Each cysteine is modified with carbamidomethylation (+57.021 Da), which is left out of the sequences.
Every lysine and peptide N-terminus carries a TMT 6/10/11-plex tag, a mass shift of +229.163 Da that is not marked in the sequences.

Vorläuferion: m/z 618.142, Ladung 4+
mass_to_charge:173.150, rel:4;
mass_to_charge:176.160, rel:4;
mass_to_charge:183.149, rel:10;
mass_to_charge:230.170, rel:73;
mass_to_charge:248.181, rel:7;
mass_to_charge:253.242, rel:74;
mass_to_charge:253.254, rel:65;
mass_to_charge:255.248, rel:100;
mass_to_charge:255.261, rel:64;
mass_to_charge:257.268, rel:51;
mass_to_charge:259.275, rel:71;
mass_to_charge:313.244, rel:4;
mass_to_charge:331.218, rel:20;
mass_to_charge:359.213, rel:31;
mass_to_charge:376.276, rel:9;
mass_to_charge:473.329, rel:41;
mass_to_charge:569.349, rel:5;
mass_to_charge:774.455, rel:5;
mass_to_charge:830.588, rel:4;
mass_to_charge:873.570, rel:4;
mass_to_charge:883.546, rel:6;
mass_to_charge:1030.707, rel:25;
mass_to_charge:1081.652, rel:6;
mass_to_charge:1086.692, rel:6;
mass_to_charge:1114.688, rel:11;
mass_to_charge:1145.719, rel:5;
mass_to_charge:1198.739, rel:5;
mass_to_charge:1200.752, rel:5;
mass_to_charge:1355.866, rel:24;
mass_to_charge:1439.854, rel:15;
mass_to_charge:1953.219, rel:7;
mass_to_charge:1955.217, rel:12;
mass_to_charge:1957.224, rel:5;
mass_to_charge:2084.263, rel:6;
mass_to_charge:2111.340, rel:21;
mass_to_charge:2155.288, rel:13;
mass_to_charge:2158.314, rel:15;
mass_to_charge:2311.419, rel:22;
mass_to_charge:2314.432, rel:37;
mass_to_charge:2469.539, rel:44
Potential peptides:
  EPISTKPLDSIKPK, confident, 99%
Modifications: only the fixed ones
Molecular formula: C102[13C]16H201N21[15N]4O30
Calculated mass: 2468.5389 Da
Bond coverage: 7 of 13
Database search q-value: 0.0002
Protein match: Dihydrolipoyllysine-residue succinyltransferase component of 2-oxoglutarate dehydrogenase complex, mitochondrial (MGAL_10B054022, A0A8B6D685)
Organism: Mytilus galloprovincialis
Peak annotations:
mass_to_charge:173.150, rel:4, label:?;
mass_to_charge:176.160, rel:4, label:?;
mass_to_charge:183.149, rel:10, label:?;
mass_to_charge:230.170, rel:73, label:whole tag;
mass_to_charge:248.181, rel:7, label:?;
mass_to_charge:253.242, rel:74, label:?;
mass_to_charge:253.254, rel:65, label:?;
mass_to_charge:255.248, rel:100, label:?;
mass_to_charge:255.261, rel:64, label:?;
mass_to_charge:257.268, rel:51, label:?;
mass_to_charge:259.275, rel:71, label:?;
mass_to_charge:313.244, rel:4, label:?;
mass_to_charge:331.218, rel:20, label:a(1);
mass_to_charge:359.213, rel:31, label:b(1);
mass_to_charge:376.276, rel:9, label:y(1);
mass_to_charge:473.329, rel:41, label:y(2);
mass_to_charge:569.349, rel:5, label:b(3);
mass_to_charge:774.455, rel:5, label:?;
mass_to_charge:830.588, rel:4, label:y(3);
mass_to_charge:873.570, rel:4, label:?;
mass_to_charge:883.546, rel:6, label:int. PLDSIK;
mass_to_charge:1030.707, rel:25, label:y(5);
mass_to_charge:1081.652, rel:6, label:?;
mass_to_charge:1086.692, rel:6, label:a(6);
mass_to_charge:1114.688, rel:11, label:b(6);
mass_to_charge:1145.719, rel:5, label:?;
mass_to_charge:1198.739, rel:5, label:?;
mass_to_charge:1200.752, rel:5, label:?;
mass_to_charge:1355.866, rel:24, label:y(8);
mass_to_charge:1439.854, rel:15, label:b(9);
mass_to_charge:1953.219, rel:7, label:?;
mass_to_charge:1955.217, rel:12, label:?;
mass_to_charge:1957.224, rel:5, label:?;
mass_to_charge:2084.263, rel:6, label:?;
mass_to_charge:2111.340, rel:21, label:y(13);
mass_to_charge:2155.288, rel:13, label:?;
mass_to_charge:2158.314, rel:15, label:?;
mass_to_charge:2311.419, rel:22, label:?;
mass_to_charge:2314.432, rel:37, label:?;
mass_to_charge:2469.539, rel:44, label:precursor

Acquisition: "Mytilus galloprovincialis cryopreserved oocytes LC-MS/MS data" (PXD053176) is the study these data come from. Sample source (organism): Mytilus galloprovincialis. Sample details: material: oocytes; multiplexed conditions: seawater control, DMSO 1.5 M, ethylene glycol 1.5 M, each cryoprotectant with flash freezing or monitored slow freezing; fraction: 7. Digestion: trypsin. These spectra were measured on LTQ Orbitrap Elite.